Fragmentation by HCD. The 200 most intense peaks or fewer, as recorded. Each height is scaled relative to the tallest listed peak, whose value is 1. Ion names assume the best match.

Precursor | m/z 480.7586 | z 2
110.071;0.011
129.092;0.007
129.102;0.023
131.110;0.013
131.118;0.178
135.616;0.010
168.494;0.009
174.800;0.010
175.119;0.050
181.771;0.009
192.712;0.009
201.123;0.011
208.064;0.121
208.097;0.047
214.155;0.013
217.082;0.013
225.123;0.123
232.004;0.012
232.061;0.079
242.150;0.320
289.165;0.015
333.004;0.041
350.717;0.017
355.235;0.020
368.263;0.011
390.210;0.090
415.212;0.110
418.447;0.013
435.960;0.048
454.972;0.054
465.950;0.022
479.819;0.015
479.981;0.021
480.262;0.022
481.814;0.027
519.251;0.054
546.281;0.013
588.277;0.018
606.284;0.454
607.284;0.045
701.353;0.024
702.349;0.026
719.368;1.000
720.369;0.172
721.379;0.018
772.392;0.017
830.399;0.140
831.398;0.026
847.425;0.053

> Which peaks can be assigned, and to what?
175.119 y(1), 201.123 internal LS, 214.155 a(2), 217.082 internal SE, 225.123 b(2)-NH3, 242.150 b(2), 289.165 y(2), 355.235 b(3), 390.210 y(3), 415.212 y(7)-H2O^2, 519.251 y(4), 588.277 y(5)-H2O, 606.284 y(5), 607.284 y(5) iso1, 701.353 y(6)-H2O, 719.368 y(6), 720.369 y(6) iso1, 721.379 y(6) iso2, 830.399 y(7)-NH3, 831.398 y(7)-NH3 iso1, 847.425 y(7)

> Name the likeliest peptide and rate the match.
1. LQLSETNR, probability 99%

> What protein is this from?
Pregnancy-specific beta-1-glycoprotein 7 (PSG7, Q13046), residues 193 to 200; it is shared, with other genes numbering 1.

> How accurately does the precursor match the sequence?
The m/z should be 480.7591 in theory, so the error is -1.0 ppm.